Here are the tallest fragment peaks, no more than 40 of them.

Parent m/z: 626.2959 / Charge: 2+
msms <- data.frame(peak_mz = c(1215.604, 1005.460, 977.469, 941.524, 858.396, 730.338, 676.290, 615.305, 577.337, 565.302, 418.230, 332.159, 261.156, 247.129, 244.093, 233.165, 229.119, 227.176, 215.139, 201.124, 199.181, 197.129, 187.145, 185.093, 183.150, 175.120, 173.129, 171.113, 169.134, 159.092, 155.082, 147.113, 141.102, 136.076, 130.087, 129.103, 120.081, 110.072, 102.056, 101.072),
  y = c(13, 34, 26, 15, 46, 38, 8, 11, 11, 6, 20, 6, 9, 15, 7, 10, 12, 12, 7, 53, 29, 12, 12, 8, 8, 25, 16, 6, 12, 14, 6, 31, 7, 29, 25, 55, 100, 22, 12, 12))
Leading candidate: TRDELDQFLD
Reliability: 0.75
Other possibilities: anything else [0.25]
Matched peaks: y2 = 247.129, b5 = 615.305, b6 = 730.338, b7 = 858.396, b8 = 1005.460, y2-18 = 229.119, a8 = 977.469, immonium Q = 101.072, immonium E = 102.056, immonium F = 120.081

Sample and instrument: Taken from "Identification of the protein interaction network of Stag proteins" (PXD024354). The sample is from Homo sapiens. The study maps chromatin-bound STAG1 (SA1) interaction partners in HCT116 cells with and without acute auxin-induced RAD21 (cohesin) degradation. SA1 immunoprecipitations from untreated, auxin-treated, control siRNA and SA1 siRNA cells, plus IgG mock pulldowns, were compared by label-free quantification in three biological replicates. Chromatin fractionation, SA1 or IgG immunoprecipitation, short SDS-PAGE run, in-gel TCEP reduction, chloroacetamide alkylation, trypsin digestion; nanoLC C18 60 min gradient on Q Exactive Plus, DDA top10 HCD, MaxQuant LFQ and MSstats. Sample details: strain: HCT116 RAD21-mAID-mClover OsTIR1; material: chromatin-bound protein immunoprecipitate. Protein cleavage by trypsin. Note that fragments of known charge are reported as if singly charged.